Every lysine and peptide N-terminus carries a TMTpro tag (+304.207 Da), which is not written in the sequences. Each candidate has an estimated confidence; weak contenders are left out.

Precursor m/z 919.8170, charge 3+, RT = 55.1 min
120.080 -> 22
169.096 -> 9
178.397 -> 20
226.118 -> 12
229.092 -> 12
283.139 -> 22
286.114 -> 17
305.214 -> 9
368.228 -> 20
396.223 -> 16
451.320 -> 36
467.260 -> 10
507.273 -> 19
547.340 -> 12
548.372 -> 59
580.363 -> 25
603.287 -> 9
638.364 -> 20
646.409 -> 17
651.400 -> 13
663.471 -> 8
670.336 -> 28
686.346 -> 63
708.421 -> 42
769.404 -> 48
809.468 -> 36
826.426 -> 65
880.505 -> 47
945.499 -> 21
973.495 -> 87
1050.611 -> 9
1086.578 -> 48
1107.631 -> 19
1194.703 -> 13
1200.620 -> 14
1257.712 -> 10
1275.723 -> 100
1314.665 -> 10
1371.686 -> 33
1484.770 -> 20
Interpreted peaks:
451.320	y1 +K
548.372	y2 +P
120.080	imm(F)
305.214	cleaved tag
Proposed sequence: VESNGDTNNMFSSPAGLALPK
Confidence: 0.60

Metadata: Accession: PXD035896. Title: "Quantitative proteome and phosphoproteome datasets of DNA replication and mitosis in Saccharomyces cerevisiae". The origin of the sample is Saccharomyces cerevisiae. Recorded for this sample: strain: W303; material: cells; genotype: wild type; medium: YEPD (yeast extract, peptone, glucose); method: TMT isobaric labelling. Peptides were generated by digestion with trypsin. Frag. method: HCD.